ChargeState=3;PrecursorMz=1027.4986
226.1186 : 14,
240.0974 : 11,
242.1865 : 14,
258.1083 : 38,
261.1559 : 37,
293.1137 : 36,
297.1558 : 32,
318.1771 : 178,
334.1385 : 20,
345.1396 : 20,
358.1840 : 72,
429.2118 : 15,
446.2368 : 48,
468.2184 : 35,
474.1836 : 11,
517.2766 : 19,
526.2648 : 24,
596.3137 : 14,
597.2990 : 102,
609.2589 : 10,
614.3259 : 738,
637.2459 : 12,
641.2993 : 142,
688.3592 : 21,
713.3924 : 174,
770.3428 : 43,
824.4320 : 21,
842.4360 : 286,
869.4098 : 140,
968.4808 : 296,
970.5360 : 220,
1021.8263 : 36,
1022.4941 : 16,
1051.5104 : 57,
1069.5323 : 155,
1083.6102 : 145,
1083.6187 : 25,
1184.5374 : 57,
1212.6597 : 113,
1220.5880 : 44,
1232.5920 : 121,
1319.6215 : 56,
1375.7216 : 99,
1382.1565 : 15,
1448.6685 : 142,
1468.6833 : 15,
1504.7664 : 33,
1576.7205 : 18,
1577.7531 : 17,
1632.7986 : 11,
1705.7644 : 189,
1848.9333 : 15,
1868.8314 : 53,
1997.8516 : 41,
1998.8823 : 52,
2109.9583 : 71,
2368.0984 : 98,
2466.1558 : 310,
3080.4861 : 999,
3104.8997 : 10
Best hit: SNRPADEVVTYSEQEYELKEVPAQGNK
Posterior probability: 99%
PTMs: none | Formula: C132H206N36O49 | Monoisotopic mass: 3079.4734 Da | Explained intensity: 87% | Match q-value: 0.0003 | Species: Nitrososphaera viennensis | Residues whose order the peaks leave open: S1-R3, P4-D6, N26-K27
Peak annotations: 3080.4861 is p | 614.3259 is y6 | 968.4808 is b9 | 842.4360 is y8 | 970.5360 is y9 | 1705.7644 is b15 | 318.1771 is y3 | 713.3924 is y7 | 1069.5323 is b10 | 641.2993 is b6 | 1448.6685 is b13 | 869.4098 is b8 | 1232.5920 is b11 | 1212.6597 is y11 | 597.2990 is y6-NH3 | 1375.7216 is y12 | 2368.0984 is b20 | 358.1840 is b3 | 1184.5374 is b20++ | 1051.5104 is b10-H2O | 1319.6215 is b12 | 1868.8314 is b16 | 446.2368 is y4 | 1220.5880 is y21++ | 770.3428 is b7 | 1997.8516 is b17 | 258.1083 is int EQ | 261.1559 is y2 | 1021.8263 is p-NH3+++ | 293.1137 is int EY | 468.2184 is int PAQGN | 1504.7664 is y13 | 297.1558 is int PAQ | 1083.6187 is y10 | 824.4320 is y8-H2O | 688.3592 is y12++ | 345.1396 is int SEQ | 517.2766 is y5 | 1576.7205 is b14 | 1382.1565 is b24++ | 429.2118 is y4-NH3 | 242.1865 is int LK | 474.1836 is int SEQE | 240.0974 is int EQ-H2O

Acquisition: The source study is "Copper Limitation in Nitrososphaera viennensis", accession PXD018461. The specimen is from Nitrososphaera viennensis EN76. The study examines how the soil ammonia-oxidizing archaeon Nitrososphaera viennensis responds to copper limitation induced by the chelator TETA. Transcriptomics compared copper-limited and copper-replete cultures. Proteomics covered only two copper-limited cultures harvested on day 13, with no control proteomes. Sample details: strain: EN76; material: cells; treatment: copper limitation (TETA chelator); time: 13 days; extract: TRIzol protein extract. Protease for the digest: trypsin. Which instrument? Q Exactive Plus. The software merged each recognised isotope cluster into one peak at charge 1.